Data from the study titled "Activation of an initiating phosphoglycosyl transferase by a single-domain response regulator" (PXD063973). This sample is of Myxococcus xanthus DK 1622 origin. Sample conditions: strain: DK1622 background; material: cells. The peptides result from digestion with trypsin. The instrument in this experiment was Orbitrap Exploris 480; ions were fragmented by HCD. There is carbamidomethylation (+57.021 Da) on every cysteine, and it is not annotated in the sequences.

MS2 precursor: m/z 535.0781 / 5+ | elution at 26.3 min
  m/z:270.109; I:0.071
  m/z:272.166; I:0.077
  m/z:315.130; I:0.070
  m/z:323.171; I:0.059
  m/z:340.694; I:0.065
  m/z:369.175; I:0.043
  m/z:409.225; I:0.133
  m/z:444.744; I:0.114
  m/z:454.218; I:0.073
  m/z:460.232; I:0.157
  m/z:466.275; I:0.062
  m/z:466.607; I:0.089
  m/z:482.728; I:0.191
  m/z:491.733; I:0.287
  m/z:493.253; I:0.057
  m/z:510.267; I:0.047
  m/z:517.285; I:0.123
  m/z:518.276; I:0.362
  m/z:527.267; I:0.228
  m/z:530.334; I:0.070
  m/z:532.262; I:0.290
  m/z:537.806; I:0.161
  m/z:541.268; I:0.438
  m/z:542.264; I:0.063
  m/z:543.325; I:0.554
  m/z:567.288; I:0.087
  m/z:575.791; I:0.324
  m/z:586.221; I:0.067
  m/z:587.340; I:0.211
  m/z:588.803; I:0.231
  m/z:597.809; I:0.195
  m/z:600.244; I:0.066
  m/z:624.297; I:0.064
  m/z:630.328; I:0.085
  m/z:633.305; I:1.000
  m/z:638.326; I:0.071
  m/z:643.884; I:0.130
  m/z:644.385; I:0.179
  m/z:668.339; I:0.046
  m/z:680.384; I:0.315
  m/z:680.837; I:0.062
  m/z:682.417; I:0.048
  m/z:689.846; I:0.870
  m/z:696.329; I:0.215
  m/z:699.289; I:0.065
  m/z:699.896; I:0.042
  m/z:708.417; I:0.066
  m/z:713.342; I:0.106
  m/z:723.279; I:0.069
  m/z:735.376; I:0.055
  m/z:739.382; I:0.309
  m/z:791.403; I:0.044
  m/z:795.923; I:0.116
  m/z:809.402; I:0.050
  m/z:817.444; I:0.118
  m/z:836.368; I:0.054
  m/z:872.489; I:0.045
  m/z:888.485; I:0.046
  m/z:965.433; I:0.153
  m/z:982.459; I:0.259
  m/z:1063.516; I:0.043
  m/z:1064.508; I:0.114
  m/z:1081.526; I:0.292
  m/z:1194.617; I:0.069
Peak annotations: y11²⁺ = 633.31; y12²⁺ = 689.85; y5 = 543.33; b10²⁺ = 541.27; y9²⁺ = 518.28; y10²⁺ = 575.79; y6 = 680.38; y13²⁺ = 739.38; b10 = 1081.53; b10-H2O²⁺ = 532.26; b9²⁺ = 491.73; b9 = 982.46; b11-H2O²⁺ = 588.80; b6-NH3 = 696.33; b11²⁺ = 597.81; b9-H2O²⁺ = 482.73; y12³⁺ = 460.23; b9-NH3 = 965.43; y7²⁺ = 409.23; y7 = 817.44; y14²⁺ = 795.92; y8²⁺ = 444.74; b10-NH3 = 1064.51; b5-NH3 = 567.29; y5²⁺ = 272.17; b8-H2O²⁺ = 454.22; int PDG = 270.11; b11 = 1194.62; y6²⁺ = 340.69; y11-H2O²⁺ = 624.30; y12-H2O²⁺ = 680.84; y13³⁺ = 493.25; b4-NH3 = 510.27; y8 = 888.49; int PDGV = 369.18; b10-H2O = 1063.52
Peptide call: QEIRGEPDGVLVIDDFAHHPTAVR
Match confidence: very likely
Lower-ranked matches: n/a
Elemental formula: C117H183N35O37
Calculated mass: 2670.3514 Da
Precursor mass error: +1.0 ppm
Intensity explained: 76%
Measured neutral mass: 2670.354 Da
Residues whose order the peaks leave open: Q1-G9, P20-R24